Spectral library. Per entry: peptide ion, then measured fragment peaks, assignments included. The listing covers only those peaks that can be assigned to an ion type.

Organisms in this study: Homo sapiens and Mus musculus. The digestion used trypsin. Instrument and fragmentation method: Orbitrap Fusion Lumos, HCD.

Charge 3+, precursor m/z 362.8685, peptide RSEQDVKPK
[147.113]=19 (y1)
[216.146]=4 (a2)
[226.130]=7 (b2-H2O)
[226.155]=38 (y2-H2O)
[227.114]=5 (b2-NH3)
[227.139]=9 (y2-NH3)
[228.171]=7 (int(VK))
[236.168]=28 (y4²⁺)
[244.141]=33 (b2)
[244.166]=100 (y2)
[345.188]=29 (a3)
[349.198]=4 (y6-NH3²⁺)
[354.250]=11 (y3-H2O)
[355.173]=4 (b3-H2O)
[355.234]=3 (y3-NH3)
[357.194]=4 (precursor-NH3³⁺)
[372.261]=40 (y3)
[373.183]=63 (b3)
[470.749]=6 (b8²⁺)
[471.329]=13 (y4)
[473.247]=5 (a4)
[484.216]=4 (b4-NH3)
[501.242]=18 (b4)
[586.356]=18 (y5)
[598.258]=5 (b5-H2O)
[599.242]=39 (b5-NH3)
[616.268]=74 (b5)
[697.326]=3 (b6-H2O)
[697.388]=3 (y6-NH3)
[698.310]=5 (b6-NH3)
[715.336]=10 (b6)
[843.431]=5 (b7)
Match confidence: 0.99

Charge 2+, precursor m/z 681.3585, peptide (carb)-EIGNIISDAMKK
[145.061]=15 (a1)
[147.113]=9 (y1)
[172.072]=3 (int(GN))
[173.056]=52 (b1)
[258.145]=4 (a2)
[275.208]=10 (y2)
[285.156]=28 (int(IGN))
[286.140]=24 (b2)
[343.162]=17 (b3)
[398.241]=8 (int(IGNI))
[405.145]=3 (int(SDAM))
[406.249]=5 (y3)
[440.178]=5 (b4-NH3)
[457.205]=18 (b4)
[477.286]=14 (y4)
[510.282]=9 (y9²⁺)
[530.281]=3 (y10-NH3²⁺)
[538.793]=26 (y10²⁺)
[542.294]=4 (a5)
[553.264]=4 (b5-NH3)
[570.289]=27 (b5)
[586.823]=4 (y11-NH3²⁺)
[592.313]=8 (y5)
[595.335]=56 (y11²⁺)
[672.352]=3 (precursor-H2O²⁺)
[672.846]=22 (precursor-NH3²⁺)
[679.345]=57 (y6)
[683.372]=3 (b6)
[774.415]=3 (y7-H2O)
[792.429]=100 (y7)
[905.513]=32 (y8)
[1002.530]=4 (y9-NH3)
[1019.555]=26 (y9)
[1059.551]=17 (y10-NH3)
[1076.576]=89 (y10)
[1172.633]=6 (y11-NH3)
[1189.660]=23 (y11)
Match confidence: 0.90